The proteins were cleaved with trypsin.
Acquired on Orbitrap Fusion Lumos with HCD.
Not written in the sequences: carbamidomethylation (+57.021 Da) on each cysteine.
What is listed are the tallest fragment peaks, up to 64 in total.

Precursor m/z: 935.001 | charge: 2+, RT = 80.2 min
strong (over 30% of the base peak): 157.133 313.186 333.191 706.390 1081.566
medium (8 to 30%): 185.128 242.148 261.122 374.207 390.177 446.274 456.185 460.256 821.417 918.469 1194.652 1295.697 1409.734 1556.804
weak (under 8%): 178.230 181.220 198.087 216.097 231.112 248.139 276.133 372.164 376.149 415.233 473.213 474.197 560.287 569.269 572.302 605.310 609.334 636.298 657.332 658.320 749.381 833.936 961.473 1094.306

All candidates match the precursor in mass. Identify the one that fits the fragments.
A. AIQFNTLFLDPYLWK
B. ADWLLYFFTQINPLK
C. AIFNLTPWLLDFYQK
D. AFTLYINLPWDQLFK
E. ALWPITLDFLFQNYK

AIQFNTLFLDPYLWK, listed as A. b and y ions matched: 13 for A, 0 for B, 2 for C, 0 for D and 1 for E.

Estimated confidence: 99%
Ions assigned:
mz,ion
333.19,y2 +WK
446.27,y3 +L
609.33,y4 +Y
706.39,y5 +P
821.42,y6 +D
1081.57,y8 +FL
1194.65,y9 +L
1295.70,y10 +T
1409.73,y11 +N
1556.80,y12 +F
185.13,b2 +AI
313.19,b3 +Q
460.26,b4 +F
833.94,y13-H2O^2
657.33,b6-H2O
658.32,b6-NH3
918.47,b8-NH3
157.13,a2
198.09,internal-NT-H2O
216.10,internal-NT
242.15,internal-IQ
248.14,internal-QF-CO
261.12,internal-PY
276.13,internal-QF
374.21,internal-PYL
376.15,internal-DPY
390.18,internal-QFN
560.29,internal-PYLW